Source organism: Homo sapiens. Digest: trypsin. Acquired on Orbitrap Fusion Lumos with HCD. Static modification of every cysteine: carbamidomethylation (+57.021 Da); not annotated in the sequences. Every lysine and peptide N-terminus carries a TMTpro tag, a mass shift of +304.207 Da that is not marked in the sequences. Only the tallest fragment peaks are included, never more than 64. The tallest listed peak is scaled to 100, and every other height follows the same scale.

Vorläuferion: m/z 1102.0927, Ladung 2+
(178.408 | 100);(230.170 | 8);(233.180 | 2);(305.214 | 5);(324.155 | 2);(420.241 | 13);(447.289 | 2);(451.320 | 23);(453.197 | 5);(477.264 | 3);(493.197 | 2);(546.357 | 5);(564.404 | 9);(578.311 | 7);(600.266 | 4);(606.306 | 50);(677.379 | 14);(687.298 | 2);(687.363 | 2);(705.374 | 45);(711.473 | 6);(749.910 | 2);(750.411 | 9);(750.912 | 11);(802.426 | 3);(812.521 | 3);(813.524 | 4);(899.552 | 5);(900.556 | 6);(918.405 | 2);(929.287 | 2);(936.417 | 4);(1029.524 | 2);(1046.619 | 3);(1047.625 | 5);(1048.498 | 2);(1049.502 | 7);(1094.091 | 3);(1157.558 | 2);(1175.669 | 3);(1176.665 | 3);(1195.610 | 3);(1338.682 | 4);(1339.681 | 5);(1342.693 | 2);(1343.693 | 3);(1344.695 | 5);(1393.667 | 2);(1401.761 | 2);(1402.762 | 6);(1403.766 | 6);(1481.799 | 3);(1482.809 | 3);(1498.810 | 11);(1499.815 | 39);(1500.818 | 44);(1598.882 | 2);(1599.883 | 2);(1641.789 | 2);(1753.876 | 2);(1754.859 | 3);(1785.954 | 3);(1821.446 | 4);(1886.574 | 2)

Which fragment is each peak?
451.320 y1, 564.404 y2, 711.473 y3, 812.521 y4, 899.552 y5, 1046.619 y6, 1175.669 y7, 1401.761 y9, 1498.810 y10, 749.910 y10^2+, 420.241 b1, 477.264 b2, 606.306 b3, 705.374 b4, 802.426 b5, 1157.558 b8, 687.363 b4-H2O, 578.311 a3, 677.379 a4, 324.155 internal-PPE, 453.197 internal-PPEE, 493.197 internal-EEFS, 600.266 internal-PPEEF, 687.298 internal-PPEEFS, 305.214 tag ion, 1176.665 y7 iso1

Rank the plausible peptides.
DGEVPPEEFSTFIK (99%)

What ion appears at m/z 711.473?
Peak m/z 711.473 -> y3: the last 3 residues (FIK), charge 1+.

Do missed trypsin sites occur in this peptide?
Zero missed sites.

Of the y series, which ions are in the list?
y1, y2, y3, y4, y5, y6, y7, y9 and y10.